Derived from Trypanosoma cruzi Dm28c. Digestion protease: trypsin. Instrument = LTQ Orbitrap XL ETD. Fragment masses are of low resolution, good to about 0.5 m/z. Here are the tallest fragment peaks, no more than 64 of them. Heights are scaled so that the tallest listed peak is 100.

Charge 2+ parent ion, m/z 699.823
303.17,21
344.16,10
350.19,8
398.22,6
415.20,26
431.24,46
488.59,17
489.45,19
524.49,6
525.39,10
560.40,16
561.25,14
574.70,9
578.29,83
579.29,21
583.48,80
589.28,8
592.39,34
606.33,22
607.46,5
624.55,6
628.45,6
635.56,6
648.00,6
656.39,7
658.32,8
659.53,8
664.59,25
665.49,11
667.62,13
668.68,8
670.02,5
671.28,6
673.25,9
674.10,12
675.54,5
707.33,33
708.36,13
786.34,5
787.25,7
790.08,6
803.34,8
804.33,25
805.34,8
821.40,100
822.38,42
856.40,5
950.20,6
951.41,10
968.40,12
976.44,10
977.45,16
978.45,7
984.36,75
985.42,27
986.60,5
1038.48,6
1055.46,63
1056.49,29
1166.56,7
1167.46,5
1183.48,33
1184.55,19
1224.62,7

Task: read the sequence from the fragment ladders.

Precursor at m/z 699.823 and 2+, hence neutral mass 1397.631 Da.

From a start of water plus a proton (19.018), the y ions read from the C-terminal end:
y2 303.17: +284.15 = a gap, perhaps F + H, or H + M(+15.99), or K/Q + R
y3 431.24: +128.07 = K/Q
y5 707.33: +276.09 = a gap, perhaps E + F, or E + M(+15.99), or L/I + Y
y6 821.40: +114.07 = N
y7 984.36: +162.96 = Y
y8 1055.46: +71.10 = A
y9 1183.48: +128.02 = K/Q
Final y -> MH+: 215.16 = a gap, perhaps K/Q + S, or N + T

b ladder (N-terminus first), start = proton (1.007):
b? 344.16: +343.15 = residues not identified by this step
b? 415.20: +71.04 = A
b? 968.40: +553.20 = residues not identified by this step
b? 1224.62: +256.22 = tentatively K/Q + K/Q
Beyond the last b ion, up to the whole peptide (MH+, less water): 156.01 = R

The complement of y 303.17 lies 128.14 from b 1224.62: K/Q

Result: <gap 215.16>(K/Q)AYN<gap 276.09>(K/Q)(K/Q)R, incomplete where a mass is shown.

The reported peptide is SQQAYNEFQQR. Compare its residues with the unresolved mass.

215.16: SQ, 215.091 by calculation
276.09: EF, 276.111 by calculation
Its calculated mass is 1397.632 Da, and the precursor gives 1397.631.

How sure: very high, 99%
Fragment matches: 303.17 (y2 +QR); 431.24 (y3 +Q); 707.33 (y5 +EF); 821.40 (y6 +N); 984.36 (y7 +Y); 1055.46 (y8 +A); 1183.48 (y9 +Q); 592.39 (y9++); 656.39 (y10++ +Q); 344.16 (b3 +SQQ); 415.20 (b4 +A); 968.40 (b8); 1224.62 (b10 +QQ); 1038.48 (y8-NH3); 1166.56 (y9-NH3); 398.22 (b4-NH3); 951.41 (b8-NH3); 578.29 (y4 or b5); 803.34 (b7-H2O or y6-H2O); 804.33 (b7-NH3 or y6-NH3); 708.36 (y5 M+1); 822.38 (y6 M+1); 985.42 (y7 M+1); 1056.49 (y8 M+1); 1167.46 (y9-NH3 M+1); 1184.55 (y9 M+1)